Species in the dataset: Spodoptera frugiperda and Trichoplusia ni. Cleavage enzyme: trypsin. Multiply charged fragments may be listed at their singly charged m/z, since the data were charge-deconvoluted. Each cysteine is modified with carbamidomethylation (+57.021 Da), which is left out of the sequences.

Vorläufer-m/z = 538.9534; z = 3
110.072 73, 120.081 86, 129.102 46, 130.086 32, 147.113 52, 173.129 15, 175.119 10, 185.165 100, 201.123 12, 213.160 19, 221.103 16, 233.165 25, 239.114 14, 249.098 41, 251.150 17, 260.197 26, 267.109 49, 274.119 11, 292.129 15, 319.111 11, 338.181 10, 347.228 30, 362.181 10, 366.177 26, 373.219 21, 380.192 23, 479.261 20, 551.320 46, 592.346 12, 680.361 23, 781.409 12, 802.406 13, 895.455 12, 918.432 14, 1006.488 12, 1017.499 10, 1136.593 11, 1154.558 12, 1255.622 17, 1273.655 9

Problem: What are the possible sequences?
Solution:
- LVEHLQNTEGFSLK: 0.99

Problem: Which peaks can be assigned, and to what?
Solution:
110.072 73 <imm(H)>, 120.081 86 <imm(F)>, 129.102 46 <y1-H2O>, 130.086 32 <y1-NH3>, 147.113 52 <y1>, 173.129 15 <int(SL-CO)>, 175.119 10 <?>, 185.165 100 <a2>, 201.123 12 <int(SL)>, 213.160 19 <b2>, 221.103 16 <?>, 233.165 25 <?>, 239.114 14 <int(EH-CO)>, 249.098 41 <int(EH-H2O)>, 251.150 17 <int(HL)>, 260.197 26 <y2>, 267.109 49 <int(EH)>, 274.119 11 <int(GFS-H2O)>, 292.129 15 <int(GFS)>, 319.111 11 <?>, 338.181 10 <?>, 347.228 30 <y3>, 362.181 10 <int(EHL-H2O)>, 366.177 26 <int(VEH)>, 373.219 21 <?>, 380.192 23 <int(EHL)>, 479.261 20 <b4>, 551.320 46 <y5>, 592.346 12 <b5>, 680.361 23 <y6>, 781.409 12 <y7>, 802.406 13 <?>, 895.455 12 <y8>, 918.432 14 <?>, 1006.488 12 <y9-NH3>, 1017.499 10 <?>, 1136.593 11 <y10>, 1154.558 12 <?>, 1255.622 17 <?>, 1273.655 9 <y11>

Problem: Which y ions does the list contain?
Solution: y1, y2, y3, y5, y6, y7, y8, y10 and y11.

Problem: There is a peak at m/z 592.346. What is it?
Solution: The ion observed at m/z 592.346 is b5. It represents the first 5 residues (LVEHL), charge 1+.

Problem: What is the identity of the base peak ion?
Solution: The peak at m/z 185.165 comes from a2, that is, the first 2 residues (LV), charge 1+, minus CO.

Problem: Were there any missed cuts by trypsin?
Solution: None.